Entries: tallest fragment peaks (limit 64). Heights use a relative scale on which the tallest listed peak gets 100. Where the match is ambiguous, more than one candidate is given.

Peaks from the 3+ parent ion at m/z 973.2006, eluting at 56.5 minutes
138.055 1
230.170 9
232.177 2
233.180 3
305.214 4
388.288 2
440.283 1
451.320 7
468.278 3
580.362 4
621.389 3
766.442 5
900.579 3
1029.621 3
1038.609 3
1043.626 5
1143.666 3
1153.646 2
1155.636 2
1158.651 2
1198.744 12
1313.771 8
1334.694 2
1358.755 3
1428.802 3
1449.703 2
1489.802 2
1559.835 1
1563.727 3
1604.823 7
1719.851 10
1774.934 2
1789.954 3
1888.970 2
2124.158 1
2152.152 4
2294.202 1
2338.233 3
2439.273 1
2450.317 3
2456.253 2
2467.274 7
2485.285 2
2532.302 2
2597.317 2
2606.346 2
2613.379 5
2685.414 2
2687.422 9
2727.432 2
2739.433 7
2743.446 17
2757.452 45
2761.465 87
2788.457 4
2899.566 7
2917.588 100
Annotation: 451.320 (y1), 580.362 (y2), 766.442 (y3), 1198.744 (y4), 1313.771 (y5), 1428.802 (y6), 1559.835 (y7), 1774.934 (y9), 1888.970 (y10), 2450.317 (y12), 468.278 (b1), 900.579 (b2), 1029.621 (b3), 1143.666 (b4), 1358.755 (b6), 1489.802 (b7), 1604.823 (b8), 1719.851 (b9), 2152.152 (b10), 2338.233 (b11), 2467.274 (b12), 440.283 (a1), 2124.158 (a10), 2439.273 (a12), 2917.588 (prec), 305.214 (whole tag)
Possible sequences:
1) (tmtpro)-YK(tmtpro)ENSQMDDK(tmtpro)WEK(tmtpro) (prob. 0.99)
PTMs: a TMTpro tag on the N-terminus, a TMTpro tag on K2, a TMTpro tag on K10 and a TMTpro tag on K13; Chemical formula: C105[13C]28H209N23[15N]8O38S; Theoretical neutral mass: 2916.5798 Da; Precursor error: +0.1 ppm; Share of listed intensity explained: 45%; Cleavages seen: 11 of 12; Taxon: Rattus norvegicus; Precursor neutral mass: 2916.580 Da; Residues whose order the peaks leave open: S5-Q6

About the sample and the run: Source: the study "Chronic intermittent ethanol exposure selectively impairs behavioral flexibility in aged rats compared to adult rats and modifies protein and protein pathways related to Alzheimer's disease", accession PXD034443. The sample material stems from Rattus norvegicus. Experimental condition: material: hippocampus; time: young adult (8 weeks old at start); tmt mix: ethanol gavage and water gavage rats; fraction: 7. Enzyme: trypsin. The mass spectrometer was Q Exactive HF.